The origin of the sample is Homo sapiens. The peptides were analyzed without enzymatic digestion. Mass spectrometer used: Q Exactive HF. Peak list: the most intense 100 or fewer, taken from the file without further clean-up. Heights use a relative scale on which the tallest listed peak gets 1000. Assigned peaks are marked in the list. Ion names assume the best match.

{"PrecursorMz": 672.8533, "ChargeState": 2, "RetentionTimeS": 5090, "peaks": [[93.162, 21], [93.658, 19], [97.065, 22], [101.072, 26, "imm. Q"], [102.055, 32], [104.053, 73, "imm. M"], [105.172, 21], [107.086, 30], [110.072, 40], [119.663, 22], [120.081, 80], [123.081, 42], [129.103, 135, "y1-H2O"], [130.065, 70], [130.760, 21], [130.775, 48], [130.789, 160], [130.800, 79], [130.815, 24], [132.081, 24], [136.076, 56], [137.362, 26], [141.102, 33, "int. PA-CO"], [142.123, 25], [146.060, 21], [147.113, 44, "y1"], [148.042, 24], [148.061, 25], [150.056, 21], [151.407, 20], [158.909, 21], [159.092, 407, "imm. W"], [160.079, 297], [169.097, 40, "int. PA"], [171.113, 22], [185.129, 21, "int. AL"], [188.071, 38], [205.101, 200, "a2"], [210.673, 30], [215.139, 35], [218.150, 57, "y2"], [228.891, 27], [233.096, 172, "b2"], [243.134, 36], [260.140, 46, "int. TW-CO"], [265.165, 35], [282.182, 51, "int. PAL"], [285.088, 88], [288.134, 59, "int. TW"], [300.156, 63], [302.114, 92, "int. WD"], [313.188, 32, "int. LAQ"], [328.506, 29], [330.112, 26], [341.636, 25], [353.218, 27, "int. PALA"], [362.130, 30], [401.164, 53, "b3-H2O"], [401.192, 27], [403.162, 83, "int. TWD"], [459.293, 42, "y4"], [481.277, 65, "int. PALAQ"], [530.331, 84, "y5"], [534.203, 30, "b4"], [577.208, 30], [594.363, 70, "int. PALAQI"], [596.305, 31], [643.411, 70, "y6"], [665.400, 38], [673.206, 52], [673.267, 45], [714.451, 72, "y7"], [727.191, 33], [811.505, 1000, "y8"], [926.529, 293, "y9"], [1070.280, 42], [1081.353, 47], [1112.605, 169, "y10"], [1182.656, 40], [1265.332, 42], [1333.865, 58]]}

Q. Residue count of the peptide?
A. It has 12 residues.

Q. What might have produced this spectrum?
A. MTWDPALAQIAK
Assignment confidence: 0.99